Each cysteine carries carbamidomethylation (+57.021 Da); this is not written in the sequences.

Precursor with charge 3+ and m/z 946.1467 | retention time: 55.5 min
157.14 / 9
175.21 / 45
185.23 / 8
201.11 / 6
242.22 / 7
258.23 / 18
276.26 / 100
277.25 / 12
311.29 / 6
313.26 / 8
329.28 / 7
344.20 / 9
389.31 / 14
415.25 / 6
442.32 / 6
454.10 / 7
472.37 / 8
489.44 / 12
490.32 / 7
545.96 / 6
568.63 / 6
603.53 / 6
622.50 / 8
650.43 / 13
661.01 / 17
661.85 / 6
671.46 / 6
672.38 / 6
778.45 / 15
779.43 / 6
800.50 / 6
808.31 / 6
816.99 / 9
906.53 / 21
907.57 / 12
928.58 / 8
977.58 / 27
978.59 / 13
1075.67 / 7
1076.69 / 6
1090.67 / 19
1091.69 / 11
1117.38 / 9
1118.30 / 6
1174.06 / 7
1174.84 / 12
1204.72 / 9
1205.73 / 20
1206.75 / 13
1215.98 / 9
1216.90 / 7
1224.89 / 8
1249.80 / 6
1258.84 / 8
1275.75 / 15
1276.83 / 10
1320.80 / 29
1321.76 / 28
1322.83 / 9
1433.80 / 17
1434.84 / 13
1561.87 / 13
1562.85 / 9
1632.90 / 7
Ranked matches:
- ALQEAHQQALDDLQAEEDKVNTLT[+27.9949]K - 50%
- ALQEAHQQALDDLQAEEDKVNTLTK[+27.9949] - 35%
The site of the modification is ambiguous.
Protein match: Myosin-7 (MYH7, P12883)
Position in protein: 998-1022
Observed mass: 2835.418 Da
Assigned peaks for the leading candidate: {"a2 or b3++": 157.14, "b2": 185.23, "y2-H2O": 258.23, "y2": 276.26, "b3": 313.26, "y3": 389.31, "b4": 442.32, "b8++": 454.10, "y4-H2O": 472.37, "b9++": 489.44, "b10++": 545.96, "a6": 622.50, "b6": 650.43, "b12++": 661.01, "b7": 778.45, "b7 13C": 779.43, "b8": 906.53, "b8 13C": 907.57, "y8-H2O": 928.58, "b9": 977.58, "b9 13C": 978.59, "y9": 1075.67, "y9 13C": 1076.69, "b10": 1090.67, "b10 13C": 1091.69, "b20++": 1117.38, "b21++": 1174.06, "y10": 1204.72, "b11": 1205.73, "b11 13C": 1206.75, "b22++": 1224.89, "y11": 1275.75, "y11 13C": 1276.83, "b12": 1320.80, "b12 13C": 1321.76, "b13": 1433.80, "b13 13C": 1434.84, "b14": 1561.87, "b14 13C": 1562.85, "b15": 1632.90}

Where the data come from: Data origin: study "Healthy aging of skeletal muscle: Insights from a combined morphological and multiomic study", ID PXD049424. The analysed material came from Homo sapiens. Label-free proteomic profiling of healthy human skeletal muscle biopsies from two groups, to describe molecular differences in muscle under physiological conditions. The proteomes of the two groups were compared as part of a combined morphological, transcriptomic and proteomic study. Experimental condition: material: skeletal muscle biopsy; clinical group: healthy (no neuromuscular disorder); extract: whole tissue protein lysate, tryptic digest. The digestion used trypsin. Fragmentation: HCD; instrument: Orbitrap Fusion Lumos. The fragment scans are low resolution (about ±0.5 m/z).